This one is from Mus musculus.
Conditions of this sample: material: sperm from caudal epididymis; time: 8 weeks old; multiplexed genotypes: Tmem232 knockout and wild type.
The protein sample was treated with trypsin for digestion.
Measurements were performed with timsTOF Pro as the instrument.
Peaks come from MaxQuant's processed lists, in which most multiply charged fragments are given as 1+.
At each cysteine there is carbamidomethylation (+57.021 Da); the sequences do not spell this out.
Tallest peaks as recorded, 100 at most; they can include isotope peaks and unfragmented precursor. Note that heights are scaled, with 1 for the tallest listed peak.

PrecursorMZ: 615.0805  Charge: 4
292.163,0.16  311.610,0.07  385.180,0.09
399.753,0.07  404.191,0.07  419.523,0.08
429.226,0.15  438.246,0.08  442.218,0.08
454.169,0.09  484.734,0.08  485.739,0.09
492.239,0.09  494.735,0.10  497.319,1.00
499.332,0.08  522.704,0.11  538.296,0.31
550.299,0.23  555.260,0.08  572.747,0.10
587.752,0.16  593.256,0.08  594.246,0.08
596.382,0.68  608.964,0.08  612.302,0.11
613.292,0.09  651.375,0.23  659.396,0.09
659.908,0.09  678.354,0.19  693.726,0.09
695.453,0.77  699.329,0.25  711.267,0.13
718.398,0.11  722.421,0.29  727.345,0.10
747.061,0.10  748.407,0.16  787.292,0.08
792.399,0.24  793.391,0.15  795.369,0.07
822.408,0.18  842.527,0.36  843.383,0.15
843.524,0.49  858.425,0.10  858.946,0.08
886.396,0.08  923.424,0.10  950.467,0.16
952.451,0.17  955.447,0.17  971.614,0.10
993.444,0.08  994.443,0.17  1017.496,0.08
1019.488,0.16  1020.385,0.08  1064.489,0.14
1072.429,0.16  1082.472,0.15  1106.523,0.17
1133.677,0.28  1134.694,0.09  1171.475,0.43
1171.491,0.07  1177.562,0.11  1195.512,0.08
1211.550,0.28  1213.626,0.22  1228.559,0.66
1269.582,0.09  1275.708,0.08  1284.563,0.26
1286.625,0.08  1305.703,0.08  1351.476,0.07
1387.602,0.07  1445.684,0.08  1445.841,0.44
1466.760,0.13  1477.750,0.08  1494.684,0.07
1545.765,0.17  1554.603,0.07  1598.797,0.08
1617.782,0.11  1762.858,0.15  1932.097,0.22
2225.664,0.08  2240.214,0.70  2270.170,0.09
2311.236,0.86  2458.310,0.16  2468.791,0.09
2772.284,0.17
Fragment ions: 497.32 y4, 538.30 internal YKFV, 596.38 y5, 659.40 y11^2+, 693.73 y17^3+, 695.45 y6, 747.06 y18^3+, 842.53 y7, 993.44 b8-H2O, 994.44 b8-NH3, 1133.68 y9, 1211.55 b10, 1762.86 b14, 1932.10 y16
Peptide matches:
1. FACFERTVEALYKFVVPKPR (0.99)
Elemental formula: C116H177N29O28S | Calculated monoisotopic mass: 2456.3039 Da | Error: -4.5 ppm | Intensity explained: 26% | Bond coverage: 10 of 19 | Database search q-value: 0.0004 | Protein match: Solute carrier family 25 member 3 (Slc25a3, Q8VEM8) | Species: Mus musculus | Precursor neutral mass: 2456.293 Da | Order not shown by the fragments: F1-A2, E5-E9, Y12-K13, P17-R20